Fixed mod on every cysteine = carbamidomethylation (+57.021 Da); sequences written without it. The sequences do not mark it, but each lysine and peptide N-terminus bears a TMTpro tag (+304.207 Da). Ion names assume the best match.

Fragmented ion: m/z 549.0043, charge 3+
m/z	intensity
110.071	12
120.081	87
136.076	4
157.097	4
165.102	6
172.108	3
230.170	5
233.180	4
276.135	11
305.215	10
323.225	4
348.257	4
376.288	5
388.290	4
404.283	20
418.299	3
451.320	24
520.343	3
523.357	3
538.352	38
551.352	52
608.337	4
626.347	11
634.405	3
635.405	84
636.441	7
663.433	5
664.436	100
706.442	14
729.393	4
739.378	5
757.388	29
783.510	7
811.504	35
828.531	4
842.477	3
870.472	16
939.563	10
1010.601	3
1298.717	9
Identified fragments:
| m/z | ion |
|---|---|
| 120.081 | F immonium |
| 276.135 | int(FQ) |
| 305.215 | whole tag |
| 376.288 | a1 |
| 404.283 | b1 |
| 451.320 | y1 |
| 520.343 | y2-H2O |
| 523.357 | a2 |
| 538.352 | y2 |
| 551.352 | b2 |
| 635.405 | y3 |
| 636.441 | a3 |
| 664.436 | b3 |
| 706.442 | y4 |
| 783.510 | a4 |
| 811.504 | b4 |
| 939.563 | b5 |
| 1010.601 | b6 |
Match: VFLFQAPSK
Estimated confidence: 0.99
Calculated monoisotopic mass: 1643.9896 Da
Intensity explained: 78%
Cleavages seen: 8 of 8
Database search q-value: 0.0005
Protein match: Pleckstrin and Sec7 domain containing 2 (Psd2, A0ABK0L6K1)

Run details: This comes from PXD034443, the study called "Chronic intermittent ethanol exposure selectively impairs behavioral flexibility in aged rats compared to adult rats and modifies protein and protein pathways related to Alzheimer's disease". The sample was obtained from Rattus norvegicus. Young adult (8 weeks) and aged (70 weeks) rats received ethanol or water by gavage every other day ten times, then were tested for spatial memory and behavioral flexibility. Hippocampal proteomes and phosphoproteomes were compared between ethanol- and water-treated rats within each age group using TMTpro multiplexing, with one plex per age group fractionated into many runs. Sample details: material: hippocampus; time: aged (70 weeks old at start); tmt mix: ethanol gavage and water gavage rats; fraction: 4. Digestion: trypsin. Spectrometer: Q Exactive HF.